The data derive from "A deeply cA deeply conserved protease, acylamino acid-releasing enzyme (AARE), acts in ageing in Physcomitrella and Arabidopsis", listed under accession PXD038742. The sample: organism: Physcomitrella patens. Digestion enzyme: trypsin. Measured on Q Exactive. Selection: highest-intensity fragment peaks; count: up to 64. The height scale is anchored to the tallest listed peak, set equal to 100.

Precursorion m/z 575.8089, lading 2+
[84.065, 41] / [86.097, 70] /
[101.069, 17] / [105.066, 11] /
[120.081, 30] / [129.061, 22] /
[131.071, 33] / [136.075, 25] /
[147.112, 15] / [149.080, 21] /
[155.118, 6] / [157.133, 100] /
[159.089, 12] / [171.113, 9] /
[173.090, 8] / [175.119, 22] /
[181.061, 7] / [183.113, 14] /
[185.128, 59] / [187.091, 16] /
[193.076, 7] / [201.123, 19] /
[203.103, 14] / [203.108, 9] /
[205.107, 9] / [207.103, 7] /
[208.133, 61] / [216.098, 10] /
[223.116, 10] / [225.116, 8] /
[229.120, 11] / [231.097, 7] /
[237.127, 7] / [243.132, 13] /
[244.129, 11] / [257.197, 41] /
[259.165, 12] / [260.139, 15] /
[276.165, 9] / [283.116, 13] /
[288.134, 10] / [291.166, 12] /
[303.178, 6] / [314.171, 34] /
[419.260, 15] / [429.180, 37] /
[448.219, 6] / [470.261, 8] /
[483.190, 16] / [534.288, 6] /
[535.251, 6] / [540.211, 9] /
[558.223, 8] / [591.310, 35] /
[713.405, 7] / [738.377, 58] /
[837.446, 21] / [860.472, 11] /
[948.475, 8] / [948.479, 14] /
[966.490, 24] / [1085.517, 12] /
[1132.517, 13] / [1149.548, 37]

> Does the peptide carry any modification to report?
No, none to report.

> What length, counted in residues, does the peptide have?
Its length is 11 residues.

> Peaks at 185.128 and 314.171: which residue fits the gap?
Taking the difference yields 129.043, in agreement with glutamate (E), residue mass 129.043.

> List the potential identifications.
1) AIEVFGDKSGK, very high

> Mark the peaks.
147.112 -> y1 | 291.166 -> y3 | 419.260 -> y4 | 534.288 -> y5 | 591.310 -> y6 | 738.377 -> y7 | 837.446 -> y8 | 966.490 -> y9 | 185.128 -> b2 | 314.171 -> b3 | 948.479 -> y9-H2O | 157.133 -> a2 | 448.219 -> int. FGDK | 86.097 -> immonium L/I | 120.081 -> immonium F